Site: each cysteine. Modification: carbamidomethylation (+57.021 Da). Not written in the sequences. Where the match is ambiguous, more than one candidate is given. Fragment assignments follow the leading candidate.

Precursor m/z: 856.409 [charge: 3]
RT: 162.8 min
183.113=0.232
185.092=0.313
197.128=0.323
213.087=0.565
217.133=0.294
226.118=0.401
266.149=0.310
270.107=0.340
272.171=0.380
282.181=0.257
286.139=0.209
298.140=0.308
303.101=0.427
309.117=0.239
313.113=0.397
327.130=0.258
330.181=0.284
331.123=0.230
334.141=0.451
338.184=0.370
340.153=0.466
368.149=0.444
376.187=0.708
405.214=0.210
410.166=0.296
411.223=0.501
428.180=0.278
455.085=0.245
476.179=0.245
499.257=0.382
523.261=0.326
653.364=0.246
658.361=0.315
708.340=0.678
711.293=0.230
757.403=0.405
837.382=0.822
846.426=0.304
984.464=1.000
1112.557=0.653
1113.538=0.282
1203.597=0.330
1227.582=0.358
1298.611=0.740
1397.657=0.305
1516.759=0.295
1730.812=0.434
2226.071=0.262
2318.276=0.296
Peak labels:
217.133 → a2
270.107 → PDG internal
286.139 → VGE internal
327.130 → PDGG internal
334.141 → GEF internal
338.184 → y2
376.187 → EFV internal
405.214 → KFE internal
428.180 → PDGGT internal
523.261 → y4
708.340 → y6
837.382 → b8
984.464 → y8
1112.557 → y9
1227.582 → y10
1298.611 → y11
1397.657 → y12
1730.812 → b16
Best candidate: FPDGGTYVGEFVADKFEGQGQYR (90%)
Modifications: none
Elemental formula: C117H163N29O37
Monoisotopic mass: 2566.1765 Da
Explained intensity: 45%
Bond coverage: 10 of 22
Termini: one end was not made by the enzyme

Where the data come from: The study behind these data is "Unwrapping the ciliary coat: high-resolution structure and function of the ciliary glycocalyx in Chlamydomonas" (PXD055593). The material is from Chlamydomonas reinhardtii. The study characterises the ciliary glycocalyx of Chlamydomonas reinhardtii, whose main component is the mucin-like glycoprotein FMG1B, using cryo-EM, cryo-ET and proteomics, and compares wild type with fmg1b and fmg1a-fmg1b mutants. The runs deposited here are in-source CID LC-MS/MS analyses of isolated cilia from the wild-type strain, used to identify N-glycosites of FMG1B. Recorded for this sample: strain: M32; genotype: wild type; material: isolated cilia. Cleaved with trypsin. The fragmentation method was HCD, and the measurements were made on Q Exactive HF.